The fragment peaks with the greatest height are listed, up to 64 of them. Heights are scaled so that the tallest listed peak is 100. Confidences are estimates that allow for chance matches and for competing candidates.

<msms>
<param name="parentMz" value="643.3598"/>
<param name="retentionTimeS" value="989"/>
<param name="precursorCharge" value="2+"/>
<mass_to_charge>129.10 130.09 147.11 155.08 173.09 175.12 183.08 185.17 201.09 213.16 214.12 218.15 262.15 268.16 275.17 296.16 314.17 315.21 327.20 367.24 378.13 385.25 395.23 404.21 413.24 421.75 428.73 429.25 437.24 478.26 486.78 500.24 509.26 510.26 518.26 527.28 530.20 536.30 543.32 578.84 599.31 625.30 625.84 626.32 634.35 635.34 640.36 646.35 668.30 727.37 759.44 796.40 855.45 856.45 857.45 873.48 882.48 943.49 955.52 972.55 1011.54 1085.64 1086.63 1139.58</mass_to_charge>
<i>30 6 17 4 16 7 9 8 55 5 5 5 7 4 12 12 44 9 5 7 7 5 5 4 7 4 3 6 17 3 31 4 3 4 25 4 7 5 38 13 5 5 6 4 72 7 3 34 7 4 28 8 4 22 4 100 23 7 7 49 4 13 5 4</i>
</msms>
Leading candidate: EALVNLKNEGAK, 99%
Modified residues: none
Molecular formula: C55H96N16O19
Monoisotopic mass: 1284.7038 Da
Error: +1.0 ppm
Bonds covered: 11 of 11
Observed mass: 1284.705 Da
Fragment ions:
129.10  y1-H2O
130.09  y1-NH3
147.11  y1
173.09  a2
183.08  b2-H2O
185.17  internal-LV-CO
201.09  b2
213.16  internal-LV
214.12  internal-VN
218.15  y2
275.17  y3
296.16  b3-H2O
314.17  b3
327.20  internal-LVN
385.25  a4
395.23  b4-H2O
404.21  y4
413.24  b4
428.73  y8-NH3++
437.24  y8++
478.26  y9-NH3++
486.78  y9++
500.24  y5-H2O
510.26  b5-NH3
518.26  y5
543.32  y10++
578.84  y11++
634.35  precursor-H2O++
640.36  b6
646.35  y6
759.44  y7
856.45  y8-NH3
873.48  y8
955.52  y9-NH3
972.55  y9
1011.54  b9
1085.64  y10

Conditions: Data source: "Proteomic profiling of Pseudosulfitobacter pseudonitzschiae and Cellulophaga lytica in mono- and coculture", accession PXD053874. Organisms in this study: Cellulophaga lytica and Pseudosulfitobacter pseudonitzschiae. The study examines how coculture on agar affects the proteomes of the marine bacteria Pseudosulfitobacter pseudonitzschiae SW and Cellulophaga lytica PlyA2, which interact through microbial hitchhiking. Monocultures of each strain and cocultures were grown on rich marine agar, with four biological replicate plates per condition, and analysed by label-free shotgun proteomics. Proteins were subjected to digestion with trypsin. The instrument was Orbitrap Exploris 480, and the fragmentation method was HCD.